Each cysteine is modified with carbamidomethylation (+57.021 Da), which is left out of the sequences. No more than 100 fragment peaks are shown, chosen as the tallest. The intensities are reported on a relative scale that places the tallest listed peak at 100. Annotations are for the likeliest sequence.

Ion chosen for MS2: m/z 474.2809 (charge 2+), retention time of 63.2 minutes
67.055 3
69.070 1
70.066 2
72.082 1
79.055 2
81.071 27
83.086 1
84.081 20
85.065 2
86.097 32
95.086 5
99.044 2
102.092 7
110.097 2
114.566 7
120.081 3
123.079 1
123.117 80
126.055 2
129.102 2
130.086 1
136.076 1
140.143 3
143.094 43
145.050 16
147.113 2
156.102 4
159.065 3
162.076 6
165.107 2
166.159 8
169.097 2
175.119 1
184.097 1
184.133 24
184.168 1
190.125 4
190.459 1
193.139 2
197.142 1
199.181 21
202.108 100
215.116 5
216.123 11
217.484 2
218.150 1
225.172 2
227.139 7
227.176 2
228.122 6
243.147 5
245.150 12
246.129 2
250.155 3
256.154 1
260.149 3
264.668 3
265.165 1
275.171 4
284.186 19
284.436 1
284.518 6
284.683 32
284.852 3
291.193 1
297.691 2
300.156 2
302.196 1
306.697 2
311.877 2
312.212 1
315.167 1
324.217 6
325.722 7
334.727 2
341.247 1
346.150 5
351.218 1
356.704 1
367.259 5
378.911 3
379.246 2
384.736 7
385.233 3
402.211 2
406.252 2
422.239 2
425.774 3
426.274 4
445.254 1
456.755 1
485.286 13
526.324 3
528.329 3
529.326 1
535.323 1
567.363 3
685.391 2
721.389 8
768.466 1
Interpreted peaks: y1+ = 147.113, y2+ = 218.150, y3+ = 275.171, y4+ = 422.239, y5+ = 535.323, y7+ = 721.389, b2+ = 227.176, b5+ = 526.324, y1-H2O+ = 129.102, y1-NH3+ = 130.086, a2+ = 199.181, immonium K-NH3 = 84.081, immonium L/I = 86.097, immonium F = 120.081
First choice: LIGELFGAK
Probability: 90%
Calculated mass: 946.5488 Da; Matched intensity: 15%; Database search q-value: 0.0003; Source protein: NAD(P)-binding domain-containing protein (Esi_0138_0001, D7FJU6); Organism: Ectocarpus siliculosus; Measured neutral mass: 946.547 Da; Stretches of unproven order: G3-E4

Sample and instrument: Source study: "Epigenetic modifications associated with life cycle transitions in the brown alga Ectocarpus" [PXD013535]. Derived from Ectocarpus siliculosus. Recorded for this sample: strain: Ec32; material: histones from isolated nuclei; extract: acid-extracted histones, SDS-PAGE gel band, protease digest. Digested with trypsin. MS/MS on Q Exactive HF-X, fragmentation by HCD.